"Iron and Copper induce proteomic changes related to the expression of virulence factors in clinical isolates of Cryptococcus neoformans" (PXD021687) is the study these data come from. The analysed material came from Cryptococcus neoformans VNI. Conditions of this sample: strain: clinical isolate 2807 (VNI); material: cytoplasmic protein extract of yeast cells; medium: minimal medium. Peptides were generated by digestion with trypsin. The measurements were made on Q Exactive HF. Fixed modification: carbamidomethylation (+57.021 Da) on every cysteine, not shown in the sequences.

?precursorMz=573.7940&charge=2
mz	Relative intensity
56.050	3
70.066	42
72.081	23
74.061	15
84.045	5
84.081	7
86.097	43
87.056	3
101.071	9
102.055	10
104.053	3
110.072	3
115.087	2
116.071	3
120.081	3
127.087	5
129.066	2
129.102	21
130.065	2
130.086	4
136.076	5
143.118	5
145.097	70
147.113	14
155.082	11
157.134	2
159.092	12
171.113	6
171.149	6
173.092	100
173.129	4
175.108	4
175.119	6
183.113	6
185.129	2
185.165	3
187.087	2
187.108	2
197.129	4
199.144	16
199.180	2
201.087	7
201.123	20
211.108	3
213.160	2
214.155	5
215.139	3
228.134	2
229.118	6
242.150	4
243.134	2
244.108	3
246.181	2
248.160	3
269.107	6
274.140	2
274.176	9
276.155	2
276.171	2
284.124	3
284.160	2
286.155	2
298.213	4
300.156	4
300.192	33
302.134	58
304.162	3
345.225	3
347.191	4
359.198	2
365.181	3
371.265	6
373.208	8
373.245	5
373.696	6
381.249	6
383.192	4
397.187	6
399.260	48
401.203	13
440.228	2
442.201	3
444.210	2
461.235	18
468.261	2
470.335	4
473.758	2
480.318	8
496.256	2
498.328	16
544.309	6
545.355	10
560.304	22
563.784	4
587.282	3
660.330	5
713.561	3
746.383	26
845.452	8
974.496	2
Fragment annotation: y1 +K (147.113); y2 +E (276.155); y3 +A (347.191); y4 +N (461.235); y5 +V (560.304); y6 +W (746.383); y6++ (373.696); y7 +V (845.452); y8 +E (974.496); b2 +TA (173.092); b3 +E (302.134); b4 +V (401.203); b5 +W (587.282); y1-H2O (129.102); y1-NH3 (130.086); y4-NH3 (444.210); y6-NH3++ (365.181); b2-H2O (155.082); b3-H2O (284.124); b4-H2O (383.192); a1 (74.061); a2 (145.097); a3 (274.140); a4 (373.208); int. AE (201.087); int. EV-CO (201.123); int. EV-H2O (211.108); int. EV (229.118); int. VW (286.155); int. AEV (300.156); immonium V (72.081); immonium E-H2O (84.045); immonium K-NH3 (84.081); immonium N (87.056); immonium E (102.055); immonium W (159.092)
Possible identities:
  TAEVWVNAEK (99%)
Modified residues: none | Molecular formula: C51H79N13O17 | Precursor error: +1.5 ppm | Intensity explained: 55% | Bonds covered: 8 of 9 | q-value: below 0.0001